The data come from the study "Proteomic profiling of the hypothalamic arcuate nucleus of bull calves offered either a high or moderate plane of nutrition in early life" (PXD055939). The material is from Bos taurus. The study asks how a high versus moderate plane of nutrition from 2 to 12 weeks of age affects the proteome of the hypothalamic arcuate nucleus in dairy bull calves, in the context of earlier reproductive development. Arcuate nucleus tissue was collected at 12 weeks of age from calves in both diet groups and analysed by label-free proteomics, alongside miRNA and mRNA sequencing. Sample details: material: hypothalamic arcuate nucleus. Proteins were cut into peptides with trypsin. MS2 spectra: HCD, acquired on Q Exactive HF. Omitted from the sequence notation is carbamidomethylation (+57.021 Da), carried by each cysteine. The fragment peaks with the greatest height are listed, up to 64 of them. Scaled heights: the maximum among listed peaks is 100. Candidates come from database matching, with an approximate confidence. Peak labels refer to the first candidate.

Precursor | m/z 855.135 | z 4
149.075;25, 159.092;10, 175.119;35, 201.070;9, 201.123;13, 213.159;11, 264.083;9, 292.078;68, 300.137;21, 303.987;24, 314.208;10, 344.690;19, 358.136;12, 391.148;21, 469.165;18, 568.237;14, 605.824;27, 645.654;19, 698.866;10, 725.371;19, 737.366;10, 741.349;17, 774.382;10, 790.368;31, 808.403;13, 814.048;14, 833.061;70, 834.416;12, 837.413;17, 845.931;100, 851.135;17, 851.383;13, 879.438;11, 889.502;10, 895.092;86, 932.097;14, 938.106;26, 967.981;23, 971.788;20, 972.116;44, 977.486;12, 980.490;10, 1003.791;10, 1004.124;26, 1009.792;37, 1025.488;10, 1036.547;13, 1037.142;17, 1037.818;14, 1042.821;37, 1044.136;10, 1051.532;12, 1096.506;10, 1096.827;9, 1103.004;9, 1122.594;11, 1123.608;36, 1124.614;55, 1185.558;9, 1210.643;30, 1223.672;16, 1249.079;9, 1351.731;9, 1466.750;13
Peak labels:
y1 +R: 175.119
y5^2+: 344.690
y11^2+: 725.371
y16^2+: 967.981
y16^3+: 645.654
y17^2+ +D: 1025.488
y19^3+ +GD: 741.349
y20^3+ +F: 790.368
y21^3+ +A: 814.048
y22^2+ +G: 1249.079
y22^3+: 833.061
y23^3+ +W: 895.092
y24^3+ +E: 938.106
y25^3+ +T: 971.788
y26^3+ +N: 1009.792
y27^3+ +V: 1042.821
b2 +MC: 292.078
b3 +V: 391.148
y12-NH3^2+: 774.382
y19-NH3^2+: 1103.004
a2: 264.083
imm(W): 159.092
y25^3+ M+1: 972.116
Proposed peptides:
#1 MCVNTEWGAFGDDGALEDIRTEFDREIDR	confident, 99%
Chemical formula: C144H217N41O52S2; Calculated monoisotopic mass: 3416.5038 Da; Cleavages seen: 14 of 28; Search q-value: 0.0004; Measured neutral mass: 3416.511 Da; Order not fixed by the main ion series: M1-C2, G11-D12, G14-D18, I19-D24, R25-D28